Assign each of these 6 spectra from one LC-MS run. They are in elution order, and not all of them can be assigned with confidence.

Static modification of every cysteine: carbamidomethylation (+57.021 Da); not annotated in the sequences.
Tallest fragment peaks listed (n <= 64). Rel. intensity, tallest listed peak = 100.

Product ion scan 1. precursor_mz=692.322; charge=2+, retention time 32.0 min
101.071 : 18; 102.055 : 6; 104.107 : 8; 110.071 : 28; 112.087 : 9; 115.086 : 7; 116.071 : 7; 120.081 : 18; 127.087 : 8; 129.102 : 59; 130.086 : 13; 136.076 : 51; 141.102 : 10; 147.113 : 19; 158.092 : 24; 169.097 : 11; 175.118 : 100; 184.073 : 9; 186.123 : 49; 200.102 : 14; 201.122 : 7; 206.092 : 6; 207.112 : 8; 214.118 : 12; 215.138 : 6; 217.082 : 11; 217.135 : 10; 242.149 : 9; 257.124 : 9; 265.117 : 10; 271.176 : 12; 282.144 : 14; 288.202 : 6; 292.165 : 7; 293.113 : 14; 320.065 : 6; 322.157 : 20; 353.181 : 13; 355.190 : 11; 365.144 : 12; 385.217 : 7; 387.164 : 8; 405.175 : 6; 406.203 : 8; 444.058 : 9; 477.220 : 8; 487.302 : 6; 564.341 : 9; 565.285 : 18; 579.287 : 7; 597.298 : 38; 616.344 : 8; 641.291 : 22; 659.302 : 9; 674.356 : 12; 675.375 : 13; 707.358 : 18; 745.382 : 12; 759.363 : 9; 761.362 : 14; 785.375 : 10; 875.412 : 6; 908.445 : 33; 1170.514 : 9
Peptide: NVSEELDPDTHK, probability 0.90
Calculated mass: 1382.6314 Da; Bonds covered: 4 of 11; Organism: Schistosoma mansoni; Order not shown by the fragments: N1-V2, S3-D7, P8-D9, T10-H11
Peak identities:
* 147.113 = y1
* 385.217 = y3
* 597.298 = y5
* 1170.514 = y10
* 214.118 = b2
* 129.102 = y1-H2O
* 130.086 = y1-NH3
* 579.287 = y5-H2O
* 186.123 = a2
* 102.055 = imm E
* 110.071 = imm H

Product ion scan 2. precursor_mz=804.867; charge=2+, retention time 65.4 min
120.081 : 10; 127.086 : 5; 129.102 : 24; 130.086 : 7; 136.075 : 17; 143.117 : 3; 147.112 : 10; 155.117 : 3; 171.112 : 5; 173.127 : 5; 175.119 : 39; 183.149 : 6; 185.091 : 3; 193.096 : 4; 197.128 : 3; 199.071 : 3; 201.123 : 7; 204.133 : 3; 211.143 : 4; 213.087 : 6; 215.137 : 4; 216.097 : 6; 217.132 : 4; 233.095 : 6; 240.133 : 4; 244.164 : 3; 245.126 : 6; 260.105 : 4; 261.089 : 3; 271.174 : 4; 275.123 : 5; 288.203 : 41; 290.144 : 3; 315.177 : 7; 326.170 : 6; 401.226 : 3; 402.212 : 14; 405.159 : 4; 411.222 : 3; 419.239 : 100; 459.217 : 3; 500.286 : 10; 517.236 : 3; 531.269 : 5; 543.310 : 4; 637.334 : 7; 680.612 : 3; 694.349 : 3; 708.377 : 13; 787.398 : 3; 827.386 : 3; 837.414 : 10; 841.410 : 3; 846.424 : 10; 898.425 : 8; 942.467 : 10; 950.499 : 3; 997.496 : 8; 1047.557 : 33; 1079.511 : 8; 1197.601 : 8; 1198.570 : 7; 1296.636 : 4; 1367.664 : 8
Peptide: MEDDAPLEAHPDLR, probability 0.99
Calculated mass: 1607.7250 Da; Bonds covered: 9 of 13; Organism: Schistosoma mansoni; Order not shown by the fragments: M1-E2, D3-A5, P11-D12
Peak identities:
* 175.119 = y1
* 288.203 = y2
* 500.286 = y4
* 637.334 = y5
* 708.377 = y6
* 837.414 = y7
* 950.499 = y8
* 1047.557 = y9
* 261.089 = b2
* 271.174 = y2-NH3
* 233.095 = a2
* 326.170 = internal-PDL
* 411.222 = internal-APLE

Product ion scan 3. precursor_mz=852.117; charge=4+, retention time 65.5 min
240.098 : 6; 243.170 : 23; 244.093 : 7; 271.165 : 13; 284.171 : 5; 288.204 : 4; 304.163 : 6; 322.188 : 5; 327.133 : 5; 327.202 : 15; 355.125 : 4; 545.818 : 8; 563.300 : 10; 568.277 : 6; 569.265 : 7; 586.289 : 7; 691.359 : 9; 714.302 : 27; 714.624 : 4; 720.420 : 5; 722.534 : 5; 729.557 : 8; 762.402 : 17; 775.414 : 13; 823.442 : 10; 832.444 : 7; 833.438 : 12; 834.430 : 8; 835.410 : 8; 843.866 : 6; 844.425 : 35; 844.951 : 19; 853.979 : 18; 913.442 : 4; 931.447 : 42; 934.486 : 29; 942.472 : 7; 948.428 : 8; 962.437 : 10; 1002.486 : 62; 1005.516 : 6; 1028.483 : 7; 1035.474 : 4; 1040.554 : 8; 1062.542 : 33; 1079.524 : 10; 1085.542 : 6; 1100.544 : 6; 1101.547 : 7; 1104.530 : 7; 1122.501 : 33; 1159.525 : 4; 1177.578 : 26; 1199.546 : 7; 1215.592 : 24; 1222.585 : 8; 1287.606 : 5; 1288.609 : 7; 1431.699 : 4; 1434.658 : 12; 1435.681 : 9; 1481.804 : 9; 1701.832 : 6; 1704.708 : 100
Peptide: QTLNEPSSSSMDSNQQSFTHDNDNTLNEHK, probability 0.60; something unlisted, probability 0.40
Peak identities:
* 284.171 = y2
* 1199.546 = y10
* 1122.501 = y19++
* 586.289 = b5
* 568.277 = b5-H2O
* 569.265 = b5-NH3

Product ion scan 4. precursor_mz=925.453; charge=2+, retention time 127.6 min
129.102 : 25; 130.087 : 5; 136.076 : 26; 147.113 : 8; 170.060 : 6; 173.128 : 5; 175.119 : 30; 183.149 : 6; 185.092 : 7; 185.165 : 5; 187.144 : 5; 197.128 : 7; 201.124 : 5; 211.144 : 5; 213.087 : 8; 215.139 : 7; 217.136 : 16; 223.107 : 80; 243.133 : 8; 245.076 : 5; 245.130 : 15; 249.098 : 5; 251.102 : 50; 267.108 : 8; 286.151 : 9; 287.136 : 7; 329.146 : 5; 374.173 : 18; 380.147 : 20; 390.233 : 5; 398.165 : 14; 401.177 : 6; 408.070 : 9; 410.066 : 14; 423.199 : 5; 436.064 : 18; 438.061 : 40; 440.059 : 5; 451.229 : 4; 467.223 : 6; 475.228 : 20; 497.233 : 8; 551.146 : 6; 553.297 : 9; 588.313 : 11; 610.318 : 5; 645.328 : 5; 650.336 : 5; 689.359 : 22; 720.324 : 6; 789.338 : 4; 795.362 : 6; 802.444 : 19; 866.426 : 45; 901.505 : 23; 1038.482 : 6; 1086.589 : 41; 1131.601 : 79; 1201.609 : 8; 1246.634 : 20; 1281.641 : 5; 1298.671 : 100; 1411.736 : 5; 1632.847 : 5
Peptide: MLEMVDPASETASTVIR, probability 0.90
Calculated mass: 1848.8961 Da; Bonds covered: 5 of 16; Organism: Schistosoma mansoni; Order not shown by the fragments: M1-L2, M4-V5, P7-I16
Peak identities:
* 175.119 = y1
* 1131.601 = y11
* 1246.634 = y12
* 245.130 = b2
* 374.173 = b3
* 217.136 = a2
Further peaks fit a co-eluting peptide: SYVNDVSIHEPILTGLGDPSEYKDK, charge 3, m/z 926.12; its peaks: y1 147.113, b2 251.102, y3 390.233, y4 553.297, y7 866.426, y15 1632.847

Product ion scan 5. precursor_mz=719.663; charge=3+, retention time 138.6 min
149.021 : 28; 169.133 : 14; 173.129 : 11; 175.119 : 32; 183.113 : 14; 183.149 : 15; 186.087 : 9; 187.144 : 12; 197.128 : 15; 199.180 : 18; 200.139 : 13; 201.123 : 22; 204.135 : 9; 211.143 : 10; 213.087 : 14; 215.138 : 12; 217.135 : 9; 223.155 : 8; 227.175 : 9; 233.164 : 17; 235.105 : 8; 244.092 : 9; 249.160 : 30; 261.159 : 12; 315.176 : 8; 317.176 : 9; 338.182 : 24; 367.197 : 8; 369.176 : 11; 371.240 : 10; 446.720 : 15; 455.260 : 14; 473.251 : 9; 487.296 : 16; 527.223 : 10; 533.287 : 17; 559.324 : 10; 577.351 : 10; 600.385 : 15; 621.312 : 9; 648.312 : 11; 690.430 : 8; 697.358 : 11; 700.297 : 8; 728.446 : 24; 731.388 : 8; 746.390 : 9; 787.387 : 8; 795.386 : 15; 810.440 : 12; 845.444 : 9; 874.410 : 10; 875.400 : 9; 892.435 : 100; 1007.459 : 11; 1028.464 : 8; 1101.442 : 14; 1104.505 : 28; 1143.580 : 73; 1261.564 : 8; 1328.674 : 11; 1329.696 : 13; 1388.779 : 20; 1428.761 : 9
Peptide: LYGNDFSVYSHSFLCYGK, probability 0.90
Calculated mass: 2155.9673 Da; Bonds covered: 6 of 17; Organism: Schistosoma mansoni; Order not shown by the fragments: L1-V8, Y9-H11, F13-L14, G17-K18
Peak identities:
* 204.135 = y2
* 367.197 = y3
* 527.223 = y4
* 787.387 = y6
* 874.410 = y7
* 1261.564 = y10
* 249.160 = a2

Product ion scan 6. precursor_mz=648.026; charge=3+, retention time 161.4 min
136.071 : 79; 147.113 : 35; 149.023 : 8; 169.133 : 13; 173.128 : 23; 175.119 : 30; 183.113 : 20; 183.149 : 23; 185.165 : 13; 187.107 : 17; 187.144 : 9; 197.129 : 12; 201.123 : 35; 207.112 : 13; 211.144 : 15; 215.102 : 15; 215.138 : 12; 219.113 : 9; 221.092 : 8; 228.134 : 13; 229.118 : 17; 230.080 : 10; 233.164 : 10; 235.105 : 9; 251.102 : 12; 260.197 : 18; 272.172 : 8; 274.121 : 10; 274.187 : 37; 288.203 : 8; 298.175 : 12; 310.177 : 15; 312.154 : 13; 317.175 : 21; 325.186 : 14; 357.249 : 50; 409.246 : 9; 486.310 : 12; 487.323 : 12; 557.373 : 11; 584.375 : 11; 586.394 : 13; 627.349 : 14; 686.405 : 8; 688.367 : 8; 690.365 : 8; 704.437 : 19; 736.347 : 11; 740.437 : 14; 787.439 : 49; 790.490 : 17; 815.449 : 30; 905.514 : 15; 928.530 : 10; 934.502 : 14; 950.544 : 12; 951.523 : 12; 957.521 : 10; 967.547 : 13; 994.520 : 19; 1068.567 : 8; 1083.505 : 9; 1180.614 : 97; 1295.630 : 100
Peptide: KITTLEEIYM(+15.99)FSLPIK, probability 0.90
Calculated mass: 1941.0533 Da; Bonds covered: 8 of 15; Organism: Schistosoma mansoni; Order not shown by the fragments: K1-L5, Y9-M10, F11-L13
Peak identities:
* 147.113 = y1
* 260.197 = y2
* 357.249 = y3
* 704.437 = y6
* 557.373 = b5
* 686.405 = b6
* 815.449 = b7
* 928.530 = b8

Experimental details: Species: Schistosoma mansoni. Recorded for this sample: material: male head; time: adult, 45 days after mouse infection; sex: male. The peptides result from digestion with trypsin.